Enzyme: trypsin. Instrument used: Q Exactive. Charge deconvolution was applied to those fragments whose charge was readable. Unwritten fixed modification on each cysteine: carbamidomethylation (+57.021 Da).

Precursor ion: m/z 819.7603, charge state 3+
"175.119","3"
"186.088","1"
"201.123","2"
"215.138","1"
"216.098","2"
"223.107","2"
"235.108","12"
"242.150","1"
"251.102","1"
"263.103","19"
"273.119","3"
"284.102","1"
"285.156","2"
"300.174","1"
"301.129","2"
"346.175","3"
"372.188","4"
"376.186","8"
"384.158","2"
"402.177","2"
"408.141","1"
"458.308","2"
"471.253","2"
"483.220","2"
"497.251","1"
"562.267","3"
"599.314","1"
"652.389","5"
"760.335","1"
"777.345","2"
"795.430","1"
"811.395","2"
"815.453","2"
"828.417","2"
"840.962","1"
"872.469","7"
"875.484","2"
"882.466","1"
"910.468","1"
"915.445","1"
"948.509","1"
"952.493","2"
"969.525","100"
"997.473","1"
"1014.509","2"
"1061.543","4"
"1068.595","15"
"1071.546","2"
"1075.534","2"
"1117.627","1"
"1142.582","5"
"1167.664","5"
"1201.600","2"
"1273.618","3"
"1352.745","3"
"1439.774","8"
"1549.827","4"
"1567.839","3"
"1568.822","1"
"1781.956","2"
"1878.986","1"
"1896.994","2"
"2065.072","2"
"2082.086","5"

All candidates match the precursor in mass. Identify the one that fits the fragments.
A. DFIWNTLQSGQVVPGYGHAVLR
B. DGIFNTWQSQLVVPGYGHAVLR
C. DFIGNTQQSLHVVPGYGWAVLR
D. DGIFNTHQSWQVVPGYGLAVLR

The answer is DFIWNTLQSGQVVPGYGHAVLR, option A.

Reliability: 0.99
Peak labels: y1 +R 175.119, y4 +AVL 458.308, y6 +GH 652.389, y7 +Y 815.453, y8 +G 872.469, y9 +P 969.525, y10 +V 1068.595, y11 +V 1167.664, y13 +GQ 1352.745, y14 +S 1439.774, y15 +Q 1567.839, y16^2 +L 840.962, y17 +T 1781.956, y18^2 +N 948.509, y19 +W 2082.086, b2 +DF 263.103, b3 +I 376.186, b4 +W 562.267, y9-17 952.493, y15-18 1549.827, y18-17 1878.986, y19-17 2065.072, b6-17 760.335, a2 235.108, GQ internal 186.088, TL internal 215.138, NT internal 216.098, LQ internal 242.150, QSG internal 273.119, GQV internal 285.156, WN internal 301.129, SGQV internal 372.188, WNT internal 402.177